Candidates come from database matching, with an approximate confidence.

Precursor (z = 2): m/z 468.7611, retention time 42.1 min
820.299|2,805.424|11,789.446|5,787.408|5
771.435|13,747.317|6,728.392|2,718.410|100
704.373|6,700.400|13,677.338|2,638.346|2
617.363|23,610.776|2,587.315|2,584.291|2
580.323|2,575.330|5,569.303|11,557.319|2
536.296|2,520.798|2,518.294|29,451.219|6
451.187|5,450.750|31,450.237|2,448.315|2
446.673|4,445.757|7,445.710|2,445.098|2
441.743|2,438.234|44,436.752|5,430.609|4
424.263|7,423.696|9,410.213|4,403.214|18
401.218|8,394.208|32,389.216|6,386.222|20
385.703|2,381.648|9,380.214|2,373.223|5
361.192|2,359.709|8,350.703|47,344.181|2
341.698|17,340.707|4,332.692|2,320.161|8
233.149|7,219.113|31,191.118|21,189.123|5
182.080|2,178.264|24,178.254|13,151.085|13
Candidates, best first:
- FATVRETL (confident)
Elemental formula: C42H69N11O13
Mass error: +0.0 ppm
Intensity explained: 60%
Protein: PH-interacting protein (PHIP, Q8WWQ0)
Location: 1363-1370
Order not shown by the fragments: none
Peak assignments:
820.299|2 ?,805.424|11 b7,789.446|5 y7,787.408|5 b7-H2O
771.435|13 y7-H2O,747.317|6 ?,728.392|2 ?,718.410|100 y6
704.373|6 b6,700.400|13 y6-H2O,677.338|2 ?,638.346|2 ?
617.363|23 y5,610.776|2 ?,587.315|2 ?,584.291|2 ?
580.323|2 ?,575.330|5 b5,569.303|11 ?,557.319|2 b5-H2O
536.296|2 ?,520.798|2 ?,518.294|29 y4,451.219|6 ?
451.187|5 ?,450.750|31 ?,450.237|2 ?,448.315|2 ?
446.673|4 ?,445.757|7 ?,445.710|2 ?,445.098|2 ?
441.743|2 ?,438.234|44 ?,436.752|5 ?,430.609|4 ?
424.263|7 ?,423.696|9 ?,410.213|4 ?,403.214|18 b7(2+)
401.218|8 b4-H2O,394.208|32 b7-H2O(2+),389.216|6 ?,386.222|20 y7-H2O(2+)
385.703|2 ?,381.648|9 ?,380.214|2 ?,373.223|5 ?
361.192|2 ?,359.709|8 y6(2+),350.703|47 y6-H2O(2+),344.181|2 y3-H2O
341.698|17 ?,340.707|4 ?,332.692|2 ?,320.161|8 b3
233.149|7 y2,219.113|31 b2,191.118|21 a2,189.123|5 ?
182.080|2 ?,178.264|24 ?,178.254|13 ?,151.085|13 ?

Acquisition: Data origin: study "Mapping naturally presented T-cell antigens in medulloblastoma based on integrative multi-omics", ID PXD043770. Sampled organism(s): Homo sapiens. Experimental condition: material: brain tumor tissue; clinical group: medulloblastoma; extract: HLA class I immunoprecipitation (W6/32). These are peptides measured without any protease digest. MS2 spectra: CID, acquired on Orbitrap Fusion Lumos.